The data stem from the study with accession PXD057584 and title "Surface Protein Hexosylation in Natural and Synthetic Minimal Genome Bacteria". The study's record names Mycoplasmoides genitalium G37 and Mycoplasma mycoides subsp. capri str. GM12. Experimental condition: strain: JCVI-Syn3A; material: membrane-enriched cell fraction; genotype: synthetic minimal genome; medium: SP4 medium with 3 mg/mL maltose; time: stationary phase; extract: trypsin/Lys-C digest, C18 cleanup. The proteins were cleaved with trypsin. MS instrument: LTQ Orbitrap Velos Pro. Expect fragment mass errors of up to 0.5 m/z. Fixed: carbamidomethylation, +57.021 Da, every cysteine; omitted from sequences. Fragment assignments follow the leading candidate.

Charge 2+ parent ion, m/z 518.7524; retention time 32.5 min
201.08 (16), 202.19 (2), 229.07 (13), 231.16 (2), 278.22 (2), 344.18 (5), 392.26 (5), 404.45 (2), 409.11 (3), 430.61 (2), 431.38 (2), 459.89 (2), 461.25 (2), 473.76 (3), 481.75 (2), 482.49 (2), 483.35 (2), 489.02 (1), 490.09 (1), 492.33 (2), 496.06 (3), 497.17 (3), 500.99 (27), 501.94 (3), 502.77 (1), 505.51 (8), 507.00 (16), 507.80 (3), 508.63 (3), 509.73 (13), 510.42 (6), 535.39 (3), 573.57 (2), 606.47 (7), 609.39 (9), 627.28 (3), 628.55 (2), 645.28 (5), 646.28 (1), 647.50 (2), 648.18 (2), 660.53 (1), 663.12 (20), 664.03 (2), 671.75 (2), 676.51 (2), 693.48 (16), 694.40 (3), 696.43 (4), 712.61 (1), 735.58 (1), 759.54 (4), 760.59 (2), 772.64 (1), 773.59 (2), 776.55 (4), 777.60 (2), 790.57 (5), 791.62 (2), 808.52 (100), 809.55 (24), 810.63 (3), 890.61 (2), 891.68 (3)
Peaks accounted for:
278.22  y2
392.26  y3
505.51  y4
606.47  y5
693.48  y6
808.52  y7
229.07  b2
344.18  b3
431.38  b4
645.28  b6
759.54  b7
890.61  b8
790.57  y7-H2O
627.28  b6-H2O
201.08  a2
509.73  precursor-H2O++
646.28  b6 13C
694.40  y6 13C
760.59  b7 13C
791.62  y7-H2O 13C
809.55  y7 13C
Call: DIDSTLNMK - 99%
PTMs: none | Elemental formula: C42H73N11O17S | Theoretical neutral mass: 1035.4907 Da | Share of listed intensity explained: 60% | Cleavages seen: 7 of 8 | Observed mass: 1035.490 Da | Residues the ladder does not order: D1-I2